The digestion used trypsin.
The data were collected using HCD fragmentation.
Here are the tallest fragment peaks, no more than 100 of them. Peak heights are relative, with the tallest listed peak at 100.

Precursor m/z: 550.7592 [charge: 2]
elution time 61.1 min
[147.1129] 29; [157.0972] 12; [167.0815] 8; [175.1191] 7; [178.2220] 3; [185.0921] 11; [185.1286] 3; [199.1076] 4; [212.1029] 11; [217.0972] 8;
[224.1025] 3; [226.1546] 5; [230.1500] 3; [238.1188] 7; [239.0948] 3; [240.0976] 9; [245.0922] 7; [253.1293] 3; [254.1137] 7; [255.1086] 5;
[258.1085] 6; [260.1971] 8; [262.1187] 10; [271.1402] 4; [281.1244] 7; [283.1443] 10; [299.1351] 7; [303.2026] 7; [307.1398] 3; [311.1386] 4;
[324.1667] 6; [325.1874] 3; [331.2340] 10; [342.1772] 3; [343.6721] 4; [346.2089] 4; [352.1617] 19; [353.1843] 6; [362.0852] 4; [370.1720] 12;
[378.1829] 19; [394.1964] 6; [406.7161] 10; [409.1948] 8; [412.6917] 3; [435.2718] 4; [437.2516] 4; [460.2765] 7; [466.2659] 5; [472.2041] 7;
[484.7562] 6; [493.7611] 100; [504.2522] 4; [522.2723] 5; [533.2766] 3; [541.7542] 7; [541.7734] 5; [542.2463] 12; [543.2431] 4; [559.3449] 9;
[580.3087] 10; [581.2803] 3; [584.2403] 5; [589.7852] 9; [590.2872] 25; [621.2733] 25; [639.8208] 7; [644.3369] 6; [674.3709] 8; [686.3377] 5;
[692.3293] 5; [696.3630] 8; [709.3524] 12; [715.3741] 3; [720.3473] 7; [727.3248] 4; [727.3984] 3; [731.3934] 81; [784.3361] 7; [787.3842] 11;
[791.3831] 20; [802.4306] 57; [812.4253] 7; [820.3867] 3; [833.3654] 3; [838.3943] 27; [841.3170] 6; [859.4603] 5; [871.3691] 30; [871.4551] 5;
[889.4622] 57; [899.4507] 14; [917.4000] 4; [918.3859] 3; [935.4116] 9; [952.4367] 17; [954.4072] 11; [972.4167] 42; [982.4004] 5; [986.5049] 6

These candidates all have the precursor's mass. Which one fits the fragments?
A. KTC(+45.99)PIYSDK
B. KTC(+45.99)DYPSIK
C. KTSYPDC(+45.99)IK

The answer is KTSYPDC(+45.99)IK, option C. How many b and y ions match? 5 for A, 7 for B and 12 for C.

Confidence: firm, 99%
Matched peaks:
ion	m/z
y8	972.4167
y7	871.3691
y1	147.1129
y5	621.2733
prec-17^2	542.2463
b8	954.4072
y2	260.1971
y3	409.1948
prec-18^2	541.7542
y6	784.3361
b7	841.3170
b6	692.3293
y5^2	311.1386
b2	230.1500
Probable co-eluting peptide: GGPSAGDVEAIK (2+, m/z 550.78): b3 212.1029, b4 299.1351, y3 331.2340, b5 370.1720, y4 460.2765, y5 559.3449, y6 674.3709, y7 731.3934, y8 802.4306, y9 889.4622